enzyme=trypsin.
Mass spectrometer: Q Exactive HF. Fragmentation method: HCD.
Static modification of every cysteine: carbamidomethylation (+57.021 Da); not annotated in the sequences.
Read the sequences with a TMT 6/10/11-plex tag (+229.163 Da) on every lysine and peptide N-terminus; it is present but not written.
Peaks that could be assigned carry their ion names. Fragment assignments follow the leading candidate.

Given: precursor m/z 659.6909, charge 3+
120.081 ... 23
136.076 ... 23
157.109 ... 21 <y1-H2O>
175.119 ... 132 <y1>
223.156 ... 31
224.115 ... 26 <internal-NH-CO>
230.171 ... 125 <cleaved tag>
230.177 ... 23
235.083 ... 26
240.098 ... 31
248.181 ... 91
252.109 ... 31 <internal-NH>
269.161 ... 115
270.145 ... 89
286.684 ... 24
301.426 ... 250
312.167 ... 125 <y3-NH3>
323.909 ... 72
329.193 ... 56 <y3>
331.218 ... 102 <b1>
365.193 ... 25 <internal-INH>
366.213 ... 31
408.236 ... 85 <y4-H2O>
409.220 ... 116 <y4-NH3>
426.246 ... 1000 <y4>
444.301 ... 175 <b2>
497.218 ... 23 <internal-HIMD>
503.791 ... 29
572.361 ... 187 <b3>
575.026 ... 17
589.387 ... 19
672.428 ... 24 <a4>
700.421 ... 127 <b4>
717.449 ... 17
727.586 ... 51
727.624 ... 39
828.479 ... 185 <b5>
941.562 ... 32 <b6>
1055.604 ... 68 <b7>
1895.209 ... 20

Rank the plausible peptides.
TLQQQINHIMDPPGR (almost certain)

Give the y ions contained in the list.
y1, y3 and y4.